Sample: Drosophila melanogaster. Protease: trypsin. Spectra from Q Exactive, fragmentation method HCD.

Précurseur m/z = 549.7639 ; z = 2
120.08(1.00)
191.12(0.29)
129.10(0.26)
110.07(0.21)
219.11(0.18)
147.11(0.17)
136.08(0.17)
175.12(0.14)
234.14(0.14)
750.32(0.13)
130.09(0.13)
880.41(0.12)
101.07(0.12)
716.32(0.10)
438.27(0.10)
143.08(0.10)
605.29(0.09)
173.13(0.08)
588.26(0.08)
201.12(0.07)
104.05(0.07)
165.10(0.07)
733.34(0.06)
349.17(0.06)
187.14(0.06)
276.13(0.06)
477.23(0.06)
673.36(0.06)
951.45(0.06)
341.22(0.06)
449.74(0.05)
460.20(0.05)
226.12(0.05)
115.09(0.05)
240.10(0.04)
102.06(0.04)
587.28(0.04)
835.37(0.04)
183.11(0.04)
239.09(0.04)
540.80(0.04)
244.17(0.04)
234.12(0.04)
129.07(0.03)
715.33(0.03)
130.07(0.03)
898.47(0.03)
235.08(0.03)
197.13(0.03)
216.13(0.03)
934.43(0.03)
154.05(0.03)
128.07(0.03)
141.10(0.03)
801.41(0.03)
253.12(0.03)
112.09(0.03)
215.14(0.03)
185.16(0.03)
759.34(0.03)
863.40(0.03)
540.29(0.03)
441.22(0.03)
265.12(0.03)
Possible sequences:
* FAFQQQDSK (99%)
Mods: none
Molecular formula: C49H71N13O16
Monoisotopic mass: 1097.5142 Da
Mass error: -0.8 ppm
Measured neutral mass: 1097.513 Da
Order not shown by the fragments: none
Assignments: 101.07 immonium Q, 120.08 immonium F, 129.10 y1-H2O, 130.09 y1-NH3, 147.11 y1, 191.12 a2, 216.13 y2-H2O, 219.11 b2, 234.14 y2, 349.17 y3, 460.20 y4-NH3, 477.23 y4, 587.28 y5-H2O, 588.26 y5-NH3, 605.29 y5, 716.32 y6-NH3, 733.34 y6, 863.40 y7-NH3, 880.41 y7, 934.43 y8-NH3, 951.45 y8